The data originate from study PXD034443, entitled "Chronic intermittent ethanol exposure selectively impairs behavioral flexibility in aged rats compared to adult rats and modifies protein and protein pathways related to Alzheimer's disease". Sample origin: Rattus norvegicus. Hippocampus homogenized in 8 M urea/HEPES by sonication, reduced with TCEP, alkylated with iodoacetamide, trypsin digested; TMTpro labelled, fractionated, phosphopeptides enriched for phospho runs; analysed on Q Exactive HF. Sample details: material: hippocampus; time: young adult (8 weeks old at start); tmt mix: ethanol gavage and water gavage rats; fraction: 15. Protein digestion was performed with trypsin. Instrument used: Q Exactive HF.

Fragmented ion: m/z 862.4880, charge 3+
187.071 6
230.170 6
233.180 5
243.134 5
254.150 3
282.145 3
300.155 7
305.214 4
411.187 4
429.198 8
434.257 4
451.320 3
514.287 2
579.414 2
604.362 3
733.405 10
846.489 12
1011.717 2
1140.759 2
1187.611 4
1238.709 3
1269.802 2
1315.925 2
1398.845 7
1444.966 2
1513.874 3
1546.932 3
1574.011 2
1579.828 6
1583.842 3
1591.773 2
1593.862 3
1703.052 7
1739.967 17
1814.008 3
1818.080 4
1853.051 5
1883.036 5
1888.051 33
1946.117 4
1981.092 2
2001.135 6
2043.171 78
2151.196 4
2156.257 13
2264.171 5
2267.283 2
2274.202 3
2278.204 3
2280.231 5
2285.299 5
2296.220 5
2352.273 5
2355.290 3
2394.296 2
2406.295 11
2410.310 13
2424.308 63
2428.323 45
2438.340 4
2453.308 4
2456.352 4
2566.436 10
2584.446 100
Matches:
  EGLELPEDEEEK[TMTpro]K[TMTpro]K[TMTpro]	high, 90%
Precursor error: +0.2 ppm; Explained intensity: 9%; Backbone bonds with an ion: 9 of 13
What each peak is:
y1 451.32
y3 1315.93
y4 1444.97
y5 1574.01
y6 1703.05
y7 1818.08
b2 187.07
b3 300.16
b4 429.20
b3-H2O 282.15
b4-H2O 411.19
whole tag 305.21